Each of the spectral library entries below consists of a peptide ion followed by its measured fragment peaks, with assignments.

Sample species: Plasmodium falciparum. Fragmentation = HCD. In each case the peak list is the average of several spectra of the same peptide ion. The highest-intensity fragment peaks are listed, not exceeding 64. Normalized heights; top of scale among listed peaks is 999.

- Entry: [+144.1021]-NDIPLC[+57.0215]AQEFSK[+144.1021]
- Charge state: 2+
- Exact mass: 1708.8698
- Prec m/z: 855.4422
110.072 (150)
127.087 (24)
129.103 (71)
133.044 (27) (C(cam) immonium)
136.076 (137)
143.082 (33)
145.109 (175) (whole tag)
157.098 (18)
158.093 (21)
172.072 (16)
175.120 (139)
183.113 (17)
183.150 (42) (internal IP-CO)
197.129 (16)
200.140 (22)
201.124 (20)
211.145 (31) (internal IP)
215.140 (17)
216.098 (26)
226.083 (21)
226.119 (25)
228.135 (29)
228.183 (41)
230.078 (19)
231.158 (25) (a1)
243.135 (17)
244.094 (28)
246.158 (24)
249.161 (20)
258.109 (30) (internal QE)
259.153 (103) (b1)
274.153 (48)
278.116 (55)
291.216 (296) (y1)
302.195 (44)
348.237 (19)
351.203 (17)
357.154 (26) (b2-NH3)
360.135 (25) (internal C[+57.0215]AQ)
371.174 (53) (internal PLC[+57.0215])
374.181 (999) (b2)
378.248 (145) (y2)
388.269 (19)
391.200 (16)
402.249 (16)
404.300 (34)
420.259 (17)
442.213 (28) (internal PLC[+57.0215]A)
459.271 (65) (a3)
487.265 (241) (b3)
525.317 (142) (y3)
570.271 (30) (internal PLC[+57.0215]AQ)
584.319 (18) (b4)
654.360 (81) (y4)
697.405 (22) (b5)
699.315 (36) (internal PLC[+57.0215]AQE)
764.406 (17) (y5-H2O)
765.396 (31) (y5-NH3)
782.420 (38) (y5)
853.457 (58) (y6)
996.454 (22) (y7-NH3)
1013.488 (75) (y7)
1126.573 (29) (y8)
1223.626 (228) (y9)
Match probability: 99%

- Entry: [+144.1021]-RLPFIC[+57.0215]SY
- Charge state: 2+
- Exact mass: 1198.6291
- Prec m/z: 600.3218
110.071 (37)
129.066 (34)
131.118 (39)
133.043 (497) (C(cam) immonium)
136.076 (410) (Y immonium)
145.108 (57) (whole tag)
157.061 (150)
165.055 (199)
175.054 (40)
182.081 (521) (y1)
198.107 (160)
200.111 (151)
203.049 (40)
207.651 (31)
217.133 (64)
220.075 (227)
223.108 (142)
230.059 (31)
242.180 (63)
245.128 (104)
248.070 (199)
251.103 (66) (y2-H2O)
256.177 (138)
259.188 (29)
269.113 (264) (y2)
274.122 (55)
284.184 (83)
291.215 (144)
301.211 (135) (b1)
314.712 (37)
315.214 (40)
315.714 (999)
320.124 (50)
329.711 (549) (b4++)
358.212 (61) (internal LPF)
369.273 (48)
372.255 (344)
386.254 (173) (b5++)
386.300 (80) (a2)
394.767 (44)
397.268 (196) (b2-NH3)
411.133 (46) (y3-H2O)
414.295 (110) (b2)
420.764 (321)
429.144 (60) (y3)
452.271 (141)
455.275 (41)
466.267 (50) (b6++)
511.347 (37) (b3)
551.332 (49)
613.394 (79)
630.421 (613) (a4)
641.390 (175) (b4-NH3)
656.412 (38)
657.425 (68)
658.416 (910) (b4)
726.479 (38)
743.506 (648) (a5)
754.470 (32) (b5-NH3)
770.514 (45)
771.500 (258) (b5)
840.522 (135)
903.536 (102)
990.567 (81)
Match probability: 99%

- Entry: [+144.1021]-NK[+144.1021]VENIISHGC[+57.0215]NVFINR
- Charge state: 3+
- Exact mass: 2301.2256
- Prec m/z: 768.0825
110.071 (265) (H immonium)
129.102 (46)
136.076 (83)
145.108 (93) (whole tag)
158.092 (35) (y1-NH3)
175.119 (146) (y1)
195.088 (56) (internal HG)
197.103 (55) (internal SH-CO)
201.124 (32) (internal IS)
225.098 (90) (internal SH)
228.182 (36)
259.152 (33) (b1)
272.135 (54) (y2-NH3)
289.162 (56) (y2)
291.215 (202)
301.199 (34)
301.715 (36)
380.234 (159) (b4++)
388.269 (31)
402.246 (84) (y3)
404.299 (50)
423.259 (90)
428.743 (81) (b5-NH3++)
436.255 (85)
437.256 (999) (b5++)
471.288 (48)
479.301 (36)
479.800 (355)
493.301 (49)
493.798 (437) (b6++)
503.355 (33) (a2)
531.350 (81) (b2)
536.344 (40)
549.315 (151) (y4)
550.341 (69) (b7++)
558.772 (238) (y9++)
584.850 (119) (b8-H2O++)
593.856 (108) (b8++)
602.288 (107) (y10++)
615.360 (32) (internal K[+144.1021]VEN)
630.420 (87) (b3)
648.384 (103) (y5)
655.263 (34)
690.897 (42) (b10++)
729.399 (43)
759.461 (82) (b4)
762.420 (145) (y6)
762.742 (105)
827.934 (68) (b12++)
842.487 (32)
872.503 (34)
873.505 (329) (b5)
877.466 (57) (b13++)
922.457 (126) (y7)
958.595 (57) (a6)
962.455 (32) (y8-NH3)
979.479 (472) (y8)
986.589 (182) (b6)
1080.573 (50)
1099.669 (73) (b7)
1116.538 (103) (y9)
1168.694 (58) (b8-H2O)
1203.569 (196) (y10)
1316.654 (45) (y11)
Match probability: 99%

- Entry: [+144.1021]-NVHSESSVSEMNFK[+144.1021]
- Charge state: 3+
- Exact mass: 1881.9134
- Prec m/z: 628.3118
110.072 (226) (H immonium)
129.102 (122)
145.109 (327) (whole tag)
163.119 (57)
189.087 (84) (internal SE-CO)
199.072 (89) (internal SE-H2O)
217.083 (160) (internal SE)
228.183 (81)
234.146 (149)
248.144 (212) (b3++)
259.153 (210) (b1)
270.146 (43)
282.655 (246) (b4-H2O++)
286.104 (64)
291.216 (999) (y1)
291.660 (268) (b4++)
301.200 (63)
333.177 (122)
342.185 (133) (y4++)
347.176 (294) (b5-H2O++)
356.182 (445) (b5++)
358.222 (250) (b2)
381.688 (99)
390.693 (290) (b6-H2O++)
399.697 (217) (b6++)
402.248 (45)
404.300 (79)
405.259 (202)
416.197 (81)
425.203 (496)
434.209 (514) (b7-H2O++)
438.284 (722) (y2)
443.214 (207) (b7++)
467.286 (261) (a3)
483.743 (92) (b8-H2O++)
492.749 (43) (b8++)
495.282 (388) (b3)
518.756 (35)
527.258 (365) (b9-H2O++)
535.302 (256) (y3-NH3)
536.263 (95) (b9++)
550.326 (30)
552.328 (749) (y3)
554.328 (36)
563.296 (53)
564.304 (105) (b4-H2O)
582.314 (99) (b4)
591.780 (106) (b10-H2O++)
601.287 (34)
606.347 (51)
666.344 (78) (y4-NH3)
683.369 (556) (y4)
693.347 (64) (b5-H2O)
711.356 (158) (b5)
780.378 (99) (b6-H2O)
794.395 (107) (y5-H2O)
798.389 (51) (b6)
812.411 (195) (y5)
849.398 (163)
867.411 (215) (b7-H2O)
882.419 (68) (y6-NH3)
885.422 (53) (b7)
899.444 (488) (y6)
966.480 (74) (b8-H2O)
Match probability: 99%

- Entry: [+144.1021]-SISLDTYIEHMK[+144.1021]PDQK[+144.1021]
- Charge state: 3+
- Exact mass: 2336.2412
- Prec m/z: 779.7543
110.071 (321) (H immonium)
136.076 (318) (Y immonium)
145.109 (758) (whole tag)
173.129 (200) (internal IS-CO)
201.124 (139) (internal IS)
204.146 (246) (a1)
214.130 (71)
217.082 (53) (internal DT)
221.103 (44)
228.183 (182)
232.141 (643) (b1)
237.123 (52) (internal TY-CO)
265.118 (55) (internal TY)
267.109 (56) (internal EH)
270.145 (43)
291.215 (454) (y1)
301.199 (185)
316.150 (60) (internal SLD)
317.231 (102) (a2)
362.135 (50)
369.274 (76)
370.256 (54) (internal K[+144.1021]P)
401.264 (460) (y2-H2O)
402.247 (999) (y2-NH3)
404.247 (46) (internal MK[+144.1021])
414.247 (361) (b3-H2O)
419.274 (680) (y2)
432.259 (208) (b3)
452.280 (75) (y5++)
485.285 (75) (internal K[+144.1021]PD)
517.346 (52) (a4)
517.800 (164) (y6++)
523.294 (115)
527.332 (188) (b4-H2O)
534.301 (103) (y3)
541.305 (69) (internal HMK[+144.1021])
545.343 (79) (b4)
586.330 (375) (y7++)
613.344 (52) (y4-H2O)
616.325 (95) (internal MK[+144.1021]PD)
631.354 (994) (y4)
641.846 (54) (y8-H2O++)
642.352 (65) (b5-H2O)
650.851 (83) (y8++)
652.338 (84) (b10++)
660.370 (495) (b5)
670.348 (71) (internal EHMK[+144.1021])
707.393 (65) (y9++)
743.407 (182) (b6-H2O)
753.385 (90)
759.450 (43)
761.417 (161) (b6)
839.449 (133) (y11++)
853.956 (81) (b12++)
882.428 (52)
896.962 (67) (y12++)
903.552 (193) (y5)
906.470 (98) (b7-H2O)
924.481 (99) (b7)
959.996 (71) (b14++)
997.020 (68) (y14++)
1034.592 (96) (y6)
1166.606 (42) (b9)
1171.650 (51) (y7)
Match probability: 99%